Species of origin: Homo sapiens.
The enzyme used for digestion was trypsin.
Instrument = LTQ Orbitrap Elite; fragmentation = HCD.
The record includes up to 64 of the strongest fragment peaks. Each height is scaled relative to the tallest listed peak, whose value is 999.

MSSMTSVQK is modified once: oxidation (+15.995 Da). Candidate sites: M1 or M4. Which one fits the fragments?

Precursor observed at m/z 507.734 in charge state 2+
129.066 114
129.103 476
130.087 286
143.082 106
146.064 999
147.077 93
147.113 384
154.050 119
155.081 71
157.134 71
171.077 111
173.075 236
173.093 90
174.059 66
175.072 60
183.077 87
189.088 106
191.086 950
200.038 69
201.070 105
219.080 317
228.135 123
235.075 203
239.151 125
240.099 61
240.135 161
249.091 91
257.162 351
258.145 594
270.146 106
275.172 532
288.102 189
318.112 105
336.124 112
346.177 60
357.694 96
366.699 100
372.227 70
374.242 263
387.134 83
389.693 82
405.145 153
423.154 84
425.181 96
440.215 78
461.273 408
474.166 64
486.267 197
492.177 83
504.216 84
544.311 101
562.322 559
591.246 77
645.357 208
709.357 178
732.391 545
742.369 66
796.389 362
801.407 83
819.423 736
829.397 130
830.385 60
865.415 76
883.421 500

The location is M4: MSSM(+15.99)TSVQK. Take b2 at 219.080, y7 at 796.389 and y8 at 883.421: this evidence fits M4 and not M1.

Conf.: 99%
What each peak is: 129.103 -> y1-18; 130.087 -> y1-17; 147.077 -> int SS-28; 147.113 -> y1; 171.077 -> int TS-18; 175.072 -> int SS; 189.088 -> int TS; 191.086 -> a2; 201.070 -> b2-18; 219.080 -> b2; 228.135 -> int VQ; 235.075 -> int SM(+15.99); 249.091 -> int M(+15.99)T; 257.162 -> y2-18; 258.145 -> y2-17; 275.172 -> y2; 288.102 -> b3-18; 318.112 -> int SM(+15.99)T-18; 336.124 -> int SM(+15.99)T; 346.177 -> y6-18(2+); 374.242 -> y3; 389.693 -> y7-18(2+); 423.154 -> int SSM(+15.99)T; 461.273 -> y4; 544.311 -> y5-18; 562.322 -> y5; 645.357 -> y6-64; 709.357 -> y6; 732.391 -> y7-64; 796.389 -> y7; 819.423 -> y8-64; 865.415 -> y8-18; 883.421 -> y8